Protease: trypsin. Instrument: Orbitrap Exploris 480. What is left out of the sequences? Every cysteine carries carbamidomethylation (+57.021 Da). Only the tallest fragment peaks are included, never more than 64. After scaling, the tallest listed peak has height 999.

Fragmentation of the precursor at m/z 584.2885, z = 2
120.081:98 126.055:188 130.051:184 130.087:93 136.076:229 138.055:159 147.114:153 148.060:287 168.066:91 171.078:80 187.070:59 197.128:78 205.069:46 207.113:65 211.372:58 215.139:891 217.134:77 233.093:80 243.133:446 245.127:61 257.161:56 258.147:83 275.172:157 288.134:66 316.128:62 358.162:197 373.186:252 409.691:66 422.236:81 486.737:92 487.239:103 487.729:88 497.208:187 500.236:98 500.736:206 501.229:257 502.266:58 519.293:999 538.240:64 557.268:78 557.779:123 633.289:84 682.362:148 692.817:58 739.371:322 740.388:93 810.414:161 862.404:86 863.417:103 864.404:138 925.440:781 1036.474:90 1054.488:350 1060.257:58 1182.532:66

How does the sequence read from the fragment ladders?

Precursor (2+) at m/z 584.2885: neutral mass 1166.562 Da.

y ladder as read from the C-terminus, with water plus a proton (19.018) as the base:
y1 147.114: +128.096 = K
y2 275.172: +128.058 = Q
y3 422.236: +147.064 = F
y4 519.293: +97.057 = P
y5 682.362: +163.069 = Y
y6 739.371: +57.009 = G
y7 810.414: +71.043 = A
y8 925.440: +115.026 = D
y9 1054.488: +129.048 = E
Going from the last y ion to the whole peptide (MH+): 113.08 = L/I

b ladder (N-terminus first), start = proton (1.007):
b2 243.133: +242.126 = a gap that may be E + L/I, or K + N (this step gives no order)
b3 358.162: +115.029 = D

IEDAGYPFQK is the matched peptide, and its calculated mass is 1166.561 Da. The ladders do not distinguish L from I.

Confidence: confident
Explained peaks: imm. F = 120.081 | y1-NH3 = 130.087 | imm. Y = 136.076 | y1 = 147.114 | int DA = 187.070 | a2 = 215.139 | int PF-CO = 217.134 | b2 = 243.133 | int PF = 245.127 | y2-H2O = 257.161 | y2-NH3 = 258.147 | y2 = 275.172 | b3 = 358.162 | int PFQ = 373.186 | y3 = 422.236 | y4-NH3 = 502.266 | y4 = 519.293 | y5 = 682.362 | y6 = 739.371 | y7 = 810.414 | y8 = 925.440 | y9-H2O = 1036.474 | y9 = 1054.488